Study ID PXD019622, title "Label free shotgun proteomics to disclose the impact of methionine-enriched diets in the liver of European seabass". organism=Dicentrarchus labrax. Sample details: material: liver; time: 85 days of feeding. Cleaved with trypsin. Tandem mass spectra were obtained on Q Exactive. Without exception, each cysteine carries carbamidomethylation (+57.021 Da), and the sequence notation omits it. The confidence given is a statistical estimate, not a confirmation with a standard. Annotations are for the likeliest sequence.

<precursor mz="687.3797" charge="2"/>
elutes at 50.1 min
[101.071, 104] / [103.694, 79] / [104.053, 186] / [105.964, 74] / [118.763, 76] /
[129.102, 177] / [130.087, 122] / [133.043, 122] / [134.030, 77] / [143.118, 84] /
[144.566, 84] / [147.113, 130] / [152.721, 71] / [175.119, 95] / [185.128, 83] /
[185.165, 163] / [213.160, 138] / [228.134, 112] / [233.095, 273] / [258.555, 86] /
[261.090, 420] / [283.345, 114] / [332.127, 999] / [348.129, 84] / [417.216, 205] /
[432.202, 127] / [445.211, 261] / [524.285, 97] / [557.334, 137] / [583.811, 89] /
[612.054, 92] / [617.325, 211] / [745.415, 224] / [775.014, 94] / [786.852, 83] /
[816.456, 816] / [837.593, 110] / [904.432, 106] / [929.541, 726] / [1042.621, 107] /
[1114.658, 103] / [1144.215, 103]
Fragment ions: 175.119 y1; 617.325 y5; 745.415 y6; 816.456 y7; 929.541 y8; 1042.621 y9; 557.334 y10++; 261.090 b2; 332.127 b3; 445.211 b4; 233.095 a2; 417.216 a4; 185.128 int. AI; 104.053 Imm-M
Putative peptide: MEAIIAKEELAR
Chance of being right: 99%
Modified residues: none
Chemical formula: C59H104N16O19S
Bond coverage: 7 of 11
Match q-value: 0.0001